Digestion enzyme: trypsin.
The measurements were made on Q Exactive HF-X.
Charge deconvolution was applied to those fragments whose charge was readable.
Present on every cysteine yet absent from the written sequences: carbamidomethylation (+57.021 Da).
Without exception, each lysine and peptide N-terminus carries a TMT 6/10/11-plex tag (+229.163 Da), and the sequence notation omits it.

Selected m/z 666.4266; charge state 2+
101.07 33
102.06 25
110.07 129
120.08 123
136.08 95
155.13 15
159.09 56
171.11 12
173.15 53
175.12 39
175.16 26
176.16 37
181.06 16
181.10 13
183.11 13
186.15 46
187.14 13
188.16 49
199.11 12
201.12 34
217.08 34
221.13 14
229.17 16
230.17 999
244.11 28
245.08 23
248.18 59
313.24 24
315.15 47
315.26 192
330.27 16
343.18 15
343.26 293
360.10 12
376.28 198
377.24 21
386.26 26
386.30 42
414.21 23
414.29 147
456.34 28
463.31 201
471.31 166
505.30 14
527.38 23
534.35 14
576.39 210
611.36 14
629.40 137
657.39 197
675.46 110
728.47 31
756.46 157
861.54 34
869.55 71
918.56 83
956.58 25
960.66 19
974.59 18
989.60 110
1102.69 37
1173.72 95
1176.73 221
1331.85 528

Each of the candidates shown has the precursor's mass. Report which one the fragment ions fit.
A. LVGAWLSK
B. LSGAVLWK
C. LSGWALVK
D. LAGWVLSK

LAGWVLSK, candidate D.

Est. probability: 0.99
Fragment annotation:
159.09  W immonium
183.11  int LS-H2O
201.12  int LS
230.17  tag ion
244.11  int GW
315.15  int AGW
315.26  a1
343.18  int GWV
343.26  b1
376.28  y1
386.30  a2
414.21  int AGWV
414.29  b2
463.31  y2
471.31  b3
576.39  y3
629.40  a4
657.39  b4
675.46  y4
728.47  a5
756.46  b5
861.54  y5
869.55  b6
918.56  y6
956.58  b7
989.60  y7
1331.85  precursor